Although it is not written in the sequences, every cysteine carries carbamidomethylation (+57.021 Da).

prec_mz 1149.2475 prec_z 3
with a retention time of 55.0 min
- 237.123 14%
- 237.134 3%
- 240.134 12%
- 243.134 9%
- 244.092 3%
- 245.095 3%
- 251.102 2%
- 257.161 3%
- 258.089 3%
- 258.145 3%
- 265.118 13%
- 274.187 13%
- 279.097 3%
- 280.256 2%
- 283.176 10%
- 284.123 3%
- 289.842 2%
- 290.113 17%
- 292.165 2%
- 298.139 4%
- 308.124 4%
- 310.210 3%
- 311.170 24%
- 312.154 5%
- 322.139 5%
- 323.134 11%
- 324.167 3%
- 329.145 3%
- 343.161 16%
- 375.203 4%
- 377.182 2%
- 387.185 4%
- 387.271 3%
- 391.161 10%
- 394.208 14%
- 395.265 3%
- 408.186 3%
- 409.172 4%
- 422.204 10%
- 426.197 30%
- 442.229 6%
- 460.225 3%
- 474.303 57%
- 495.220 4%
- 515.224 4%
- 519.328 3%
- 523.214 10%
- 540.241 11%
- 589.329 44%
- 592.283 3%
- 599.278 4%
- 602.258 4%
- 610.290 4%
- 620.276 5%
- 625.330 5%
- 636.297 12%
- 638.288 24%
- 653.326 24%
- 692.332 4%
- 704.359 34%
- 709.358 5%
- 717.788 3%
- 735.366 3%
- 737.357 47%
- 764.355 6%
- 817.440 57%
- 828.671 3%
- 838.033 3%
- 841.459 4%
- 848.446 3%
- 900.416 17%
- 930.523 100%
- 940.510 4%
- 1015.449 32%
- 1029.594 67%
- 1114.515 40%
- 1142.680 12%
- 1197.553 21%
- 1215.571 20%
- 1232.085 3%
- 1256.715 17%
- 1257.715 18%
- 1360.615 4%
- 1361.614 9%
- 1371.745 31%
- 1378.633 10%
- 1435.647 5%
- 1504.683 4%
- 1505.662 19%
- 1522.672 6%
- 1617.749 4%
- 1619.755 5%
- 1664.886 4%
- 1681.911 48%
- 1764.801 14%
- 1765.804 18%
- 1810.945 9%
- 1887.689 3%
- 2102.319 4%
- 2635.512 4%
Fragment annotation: y2 at 274.187, y3 at 387.271, y4 at 474.303, y5 at 589.329, y6 at 704.359, y7 at 817.440, y8 at 930.523, y9 at 1029.594, y10 at 1142.680, y11 at 1256.715, y12 at 1371.745, y15 at 1681.911, y15++ at 841.459, y16 at 1810.945, b3 at 343.161, b6 at 638.288, b7 at 737.357, b8 at 900.416, b9 at 1015.449, b10 at 1114.515, b11 at 1215.571, b12 at 1378.633, b13 at 1435.647, b14 at 1522.672, b16 at 1764.801, y2-NH3 at 257.161, y15-NH3 at 1664.886, b6-H2O at 620.276, b11-H2O at 1197.553, b11-H2O++ at 599.278, b12-H2O at 1360.615, b14-NH3 at 1505.662, b15-H2O at 1617.749, a6 at 610.290, a7 at 709.358, int TY-CO at 237.123, int HV at 237.134, int GSI-H2O at 240.134, int IE at 243.134, int YD-CO at 251.102, int GSI at 258.145, int TY at 265.118, int YD at 279.097, int YGS-H2O at 290.113, int YGS at 308.124, int PNV at 311.170, int TYG at 322.139, int SHV at 324.167, int NVD at 329.145, int DLAS at 387.185, int TYGS at 409.172, int PNVD at 426.197, int VDNL at 442.229, int HVYD at 515.224, int PNVDN at 540.241, int PNVDNL at 653.326, y11 M+1 at 1257.715, b16 M+1 at 1765.804
Hits:
- NDLASHVYDVTYGSIEPNVDNLVIIDDSIVR, very high
PTMs: none
Chemical formula: C151H237N39O53
Calculated monoisotopic mass: 3444.7049 Da
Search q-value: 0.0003
Measured neutral mass: 3444.721 Da
Order taken from the database: N1-L3, A4-H6, P17-V19, V30-R31

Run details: Peptides were generated by digestion with trypsin. Spectra were recorded on Q Exactive using HCD fragmentation.